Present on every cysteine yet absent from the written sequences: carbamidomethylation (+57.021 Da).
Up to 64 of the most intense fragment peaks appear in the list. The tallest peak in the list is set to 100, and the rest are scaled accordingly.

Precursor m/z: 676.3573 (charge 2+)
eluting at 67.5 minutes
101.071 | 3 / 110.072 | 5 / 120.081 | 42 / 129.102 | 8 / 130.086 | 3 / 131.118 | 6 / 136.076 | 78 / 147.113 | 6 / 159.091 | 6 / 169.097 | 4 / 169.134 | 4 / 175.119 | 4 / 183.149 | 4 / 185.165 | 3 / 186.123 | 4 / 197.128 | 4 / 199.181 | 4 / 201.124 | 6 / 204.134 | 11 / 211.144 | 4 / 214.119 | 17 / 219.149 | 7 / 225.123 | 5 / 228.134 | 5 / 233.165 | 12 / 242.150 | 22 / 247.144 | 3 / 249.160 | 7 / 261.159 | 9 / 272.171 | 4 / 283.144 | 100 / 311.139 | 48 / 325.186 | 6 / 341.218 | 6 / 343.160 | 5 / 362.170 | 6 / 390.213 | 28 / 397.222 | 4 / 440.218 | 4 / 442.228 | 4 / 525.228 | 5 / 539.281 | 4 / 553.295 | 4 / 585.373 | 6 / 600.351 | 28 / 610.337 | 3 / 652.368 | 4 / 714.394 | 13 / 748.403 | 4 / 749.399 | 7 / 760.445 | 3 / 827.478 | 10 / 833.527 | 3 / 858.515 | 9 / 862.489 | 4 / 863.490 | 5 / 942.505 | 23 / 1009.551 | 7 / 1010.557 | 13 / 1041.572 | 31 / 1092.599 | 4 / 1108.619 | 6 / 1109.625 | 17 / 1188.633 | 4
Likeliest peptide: YFVDINPIWGK
Confidence: 99%
Formula: C67H94N14O16
Calculated monoisotopic mass: 1350.6972 Da
Precursor error: +2.1 ppm
Explained intensity: 68%
Bond coverage: 9 of 10
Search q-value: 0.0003
Matched peaks: 147.113 y1; 204.134 y2; 390.213 y3; 600.351 y5; 714.394 y6; 827.478 y7; 942.505 y8; 1041.572 y9; 1188.633 y10; 311.139 b2; 129.102 y1-H2O; 130.086 y1-NH3; 186.123 y2-H2O; 283.144 a2; 183.149 internal PI-CO; 211.144 internal PI; 219.149 internal FV-CO; 228.134 internal IN; 247.144 internal FV; 325.186 internal INP; 343.160 internal DIN; 362.170 internal FVD; 397.222 internal PIW; 442.228 internal VDIN; 120.081 immonium F; 136.076 immonium Y; 159.091 immonium W

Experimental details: Sample source (organism): Psylliodes chrysocephalus. Conditions of this sample: material: whole body, adult females (pool of 4). Digested with trypsin. The mass spectrometer used was Q Exactive, with HCD as the fragmentation method.